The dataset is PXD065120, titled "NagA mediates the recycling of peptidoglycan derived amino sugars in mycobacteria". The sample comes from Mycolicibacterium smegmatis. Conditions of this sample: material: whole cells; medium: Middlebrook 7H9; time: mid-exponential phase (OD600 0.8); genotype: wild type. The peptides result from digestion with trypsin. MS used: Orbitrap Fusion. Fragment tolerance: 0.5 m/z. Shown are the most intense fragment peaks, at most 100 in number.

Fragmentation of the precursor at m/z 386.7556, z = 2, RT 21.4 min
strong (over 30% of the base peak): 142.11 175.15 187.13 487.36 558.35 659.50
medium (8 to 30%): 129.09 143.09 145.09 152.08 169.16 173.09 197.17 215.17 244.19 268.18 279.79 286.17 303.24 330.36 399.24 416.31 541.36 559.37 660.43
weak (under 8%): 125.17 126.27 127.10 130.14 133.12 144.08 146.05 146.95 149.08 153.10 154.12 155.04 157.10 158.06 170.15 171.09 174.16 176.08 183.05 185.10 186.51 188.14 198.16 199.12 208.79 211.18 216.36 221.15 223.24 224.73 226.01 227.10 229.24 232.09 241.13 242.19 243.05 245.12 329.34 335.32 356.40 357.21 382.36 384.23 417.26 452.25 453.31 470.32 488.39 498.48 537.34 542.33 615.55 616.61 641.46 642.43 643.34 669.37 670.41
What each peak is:
y1	175.15
y2	303.24
y3	416.31
y4	487.36
y4^2	244.19
y5	558.35
y5^2	279.79
y6	659.50
y6^2	330.36
b2	215.17
b3	286.17
b4	357.21
y1-H2O	157.10
y1-NH3	158.06
y3-NH3	399.24
y5-NH3	541.36
y6-H2O	641.46
y6-NH3	642.43
b2-H2O	197.17
b3-H2O	268.18
a2	187.13
y3+i	417.26
y4+i	488.39
y5-NH3+i	542.33
y5+i	559.37
y6-NH3+i	643.34
y6+i	660.43
Potential peptides: {"LTAALKR": "secure"}
Modifications: none; Monoisotopic mass: 771.4967 Da